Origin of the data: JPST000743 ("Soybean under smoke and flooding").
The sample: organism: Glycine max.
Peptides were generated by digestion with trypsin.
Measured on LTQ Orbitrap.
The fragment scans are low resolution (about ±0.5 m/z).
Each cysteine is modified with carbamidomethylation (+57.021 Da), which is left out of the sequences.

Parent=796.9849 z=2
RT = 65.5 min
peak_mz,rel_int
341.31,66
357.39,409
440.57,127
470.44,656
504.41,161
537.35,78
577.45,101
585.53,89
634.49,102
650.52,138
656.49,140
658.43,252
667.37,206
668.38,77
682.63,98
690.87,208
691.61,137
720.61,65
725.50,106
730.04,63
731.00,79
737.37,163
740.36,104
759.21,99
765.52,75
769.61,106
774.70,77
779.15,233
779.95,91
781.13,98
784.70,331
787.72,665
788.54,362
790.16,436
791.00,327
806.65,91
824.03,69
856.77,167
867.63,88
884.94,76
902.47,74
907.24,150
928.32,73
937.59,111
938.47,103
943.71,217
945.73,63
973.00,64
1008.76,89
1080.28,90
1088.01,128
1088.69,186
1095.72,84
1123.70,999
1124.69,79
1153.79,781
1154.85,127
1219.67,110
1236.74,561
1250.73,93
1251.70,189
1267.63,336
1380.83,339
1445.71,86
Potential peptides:
* IVLNPLSSLADLPLK 50%
* IVLNPISSLADLPLK 50%
Identified fragments for the first candidate: 357.39 is y3+, 470.44 is y4+, 585.53 is y5+, 656.49 is y6+, 769.61 is y7+, 856.77 is y8+, 943.71 is y9+, 1153.79 is y11+, 577.45 is y11++, 1267.63 is y12+, 634.49 is y12++, 1380.83 is y13+, 440.57 is b4+, 537.35 is b5+, 650.52 is b6+, 737.37 is b7+, 937.59 is b9+, 1008.76 is b10+, 1123.70 is b11+, 1236.74 is b12+, 1250.73 is y12-NH3+, 720.61 is b7-NH3+, 806.65 is b8-H2O+, 1219.67 is b12-NH3+, 1095.72 is a11+, 787.72 is prec-H2O++, 1124.69 is b11+ 13C, 1154.85 is y11+ 13C